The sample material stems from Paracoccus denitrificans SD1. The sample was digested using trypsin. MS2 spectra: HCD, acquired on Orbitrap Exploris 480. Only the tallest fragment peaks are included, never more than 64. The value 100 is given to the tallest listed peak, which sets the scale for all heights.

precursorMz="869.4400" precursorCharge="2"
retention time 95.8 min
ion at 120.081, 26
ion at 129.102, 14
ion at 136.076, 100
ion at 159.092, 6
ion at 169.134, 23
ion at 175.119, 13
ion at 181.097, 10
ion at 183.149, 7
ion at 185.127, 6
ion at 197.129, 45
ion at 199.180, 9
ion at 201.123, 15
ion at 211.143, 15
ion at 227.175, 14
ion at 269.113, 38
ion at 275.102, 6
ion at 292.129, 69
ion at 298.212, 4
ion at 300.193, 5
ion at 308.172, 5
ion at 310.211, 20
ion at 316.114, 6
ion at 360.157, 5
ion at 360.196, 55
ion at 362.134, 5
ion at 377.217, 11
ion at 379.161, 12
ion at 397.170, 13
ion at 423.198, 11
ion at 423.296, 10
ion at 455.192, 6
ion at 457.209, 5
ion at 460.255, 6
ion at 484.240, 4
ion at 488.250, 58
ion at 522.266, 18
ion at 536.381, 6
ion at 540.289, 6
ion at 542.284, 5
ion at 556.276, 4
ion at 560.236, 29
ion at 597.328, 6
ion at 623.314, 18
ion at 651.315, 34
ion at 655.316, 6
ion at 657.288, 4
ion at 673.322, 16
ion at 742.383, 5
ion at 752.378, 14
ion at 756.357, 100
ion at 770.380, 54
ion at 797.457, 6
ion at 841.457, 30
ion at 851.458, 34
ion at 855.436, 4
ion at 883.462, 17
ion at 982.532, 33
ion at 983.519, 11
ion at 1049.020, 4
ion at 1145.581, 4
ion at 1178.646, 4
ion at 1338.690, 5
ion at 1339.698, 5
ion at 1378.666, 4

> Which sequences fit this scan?
ILAEDMPLVPVYQYS (prob. 99%)

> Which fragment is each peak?
269.113: y2 | 397.170: y3 | 560.236: y4 | 756.357: y6 | 855.436: y7 | 227.175: b2 | 298.212: b3 | 542.284: b5 | 673.322: b6 | 770.380: b7 | 883.462: b8 | 982.532: b9 | 1178.646: b11 | 379.161: y3-18 | 655.316: b6-18 | 199.180: a2 | 742.383: a7 | 169.134: int VP-28 | 183.149: int PL-28 | 185.127: int LA | 197.129: int VP | 211.143: int PL | 292.129: int YQ | 310.211: int PLV | 316.114: int AED | 455.192: int YQY | 457.209: int DMPL | 488.250: int PVYQ | 651.315: int PVYQY | 136.076: imm Y

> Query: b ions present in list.
b2, b3, b5, b6, b7, b8, b9 and b11.

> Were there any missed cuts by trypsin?
None.

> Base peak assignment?
m/z 756.357 is identified as y6, representing the last 6 residues (PVYQYS), charge 1+.